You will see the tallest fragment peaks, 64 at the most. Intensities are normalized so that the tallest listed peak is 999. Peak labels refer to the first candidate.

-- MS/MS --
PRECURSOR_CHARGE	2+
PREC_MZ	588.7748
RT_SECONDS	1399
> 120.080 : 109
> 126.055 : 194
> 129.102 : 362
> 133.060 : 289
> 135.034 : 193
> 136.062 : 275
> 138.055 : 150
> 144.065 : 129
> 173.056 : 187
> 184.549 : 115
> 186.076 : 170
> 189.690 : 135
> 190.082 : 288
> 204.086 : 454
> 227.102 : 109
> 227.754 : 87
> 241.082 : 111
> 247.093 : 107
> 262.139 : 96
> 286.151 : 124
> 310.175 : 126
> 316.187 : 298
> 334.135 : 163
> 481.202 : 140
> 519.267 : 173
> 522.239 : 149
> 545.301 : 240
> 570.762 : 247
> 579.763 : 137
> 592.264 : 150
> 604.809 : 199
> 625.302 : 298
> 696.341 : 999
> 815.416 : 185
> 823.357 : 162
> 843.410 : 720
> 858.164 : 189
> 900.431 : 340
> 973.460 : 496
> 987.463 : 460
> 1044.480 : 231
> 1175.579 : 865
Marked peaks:
ion	m/z
immonium F	120.080
y1	133.060
y2-NH3	173.056
y2	190.082
int(EP)	227.102
b2	286.151
y4	334.135
y5	481.202
precursor-H2O 2+	579.763
b5	625.302
b6	696.341
a7	815.416
b7	843.410
b8	900.431
b9	987.463
b10	1044.480
Putative IDs:
- REPNQAFGSGN (confidence 0.99)
Elemental formula: C48H73N17O18; Matched intensity: 45%; Cleavages seen: 7 of 10; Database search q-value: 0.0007; Protein: TAR DNA-binding protein 43 (TARDBP, Q13148); Taxon: Homo sapiens; Measured neutral mass: 1175.535 Da; Stretches of unproven order: R1-E2, P3-Q5

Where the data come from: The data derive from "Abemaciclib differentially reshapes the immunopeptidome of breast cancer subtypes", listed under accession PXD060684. Sample from Homo sapiens. Sample details: strain: CAMA-1; material: cell line; health: breast adenocarcinoma (HR+); treatment: abemaciclib. These peptides were analyzed without prior protease digestion. Instrument of acquisition: LTQ FT.